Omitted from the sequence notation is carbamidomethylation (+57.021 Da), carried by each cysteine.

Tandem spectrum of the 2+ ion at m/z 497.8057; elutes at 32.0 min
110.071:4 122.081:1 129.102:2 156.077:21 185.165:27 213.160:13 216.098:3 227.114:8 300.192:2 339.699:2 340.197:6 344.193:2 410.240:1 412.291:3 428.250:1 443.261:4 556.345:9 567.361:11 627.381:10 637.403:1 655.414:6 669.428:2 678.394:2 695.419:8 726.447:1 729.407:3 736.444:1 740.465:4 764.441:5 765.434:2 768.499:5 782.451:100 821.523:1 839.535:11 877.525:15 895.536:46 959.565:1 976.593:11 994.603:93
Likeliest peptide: VLSQKVIAH
Certainty: 0.99
PTMs: none | Elemental formula: C45H79N13O12 | Backbone bonds with an ion: 8 of 8 | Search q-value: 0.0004 | Protein match: 5-formyltetrahydrofolate cyclo-ligase (MTHFS, P49914) | Protein positions: 35-43 | Organism: Homo sapiens | Neutral mass: 993.597 Da | Residues whose order the peaks leave open: none
Assigned peaks: 110.071: immonium H, 156.077: y1, 185.165: a2, 213.160: b2, 216.098: int(SQ), 227.114: y2, 300.192: b3, 339.699: y6-NH3^2+, 340.197: y3, 344.193: int(SQK), 410.240: b4-H2O, 412.291: int(KVIA), 428.250: b4, 443.261: int(SQKV), 556.345: b5, 567.361: y5, 637.403: b6-H2O, 655.414: b6, 678.394: y6-NH3, 695.419: y6, 764.441: y7-H2O, 768.499: b7, 782.451: y7, 821.523: b8-H2O, 839.535: b8, 877.525: y8-H2O, 895.536: y8, 994.603: precursor

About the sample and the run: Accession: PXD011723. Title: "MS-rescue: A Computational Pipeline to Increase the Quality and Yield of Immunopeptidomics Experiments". Sample: Homo sapiens. Experimental condition: strain: Jurkat; material: cells; health: T-cell acute lymphoblastic leukemia; treatment: lysis with sodium deoxycholate; dose: 0.25% (w/v); extract: HLA class I immunoprecipitation (W6/32); fraction: pooled odd fractions. The peptides were measured without protease digestion. Analysis was carried out on Orbitrap Fusion Lumos.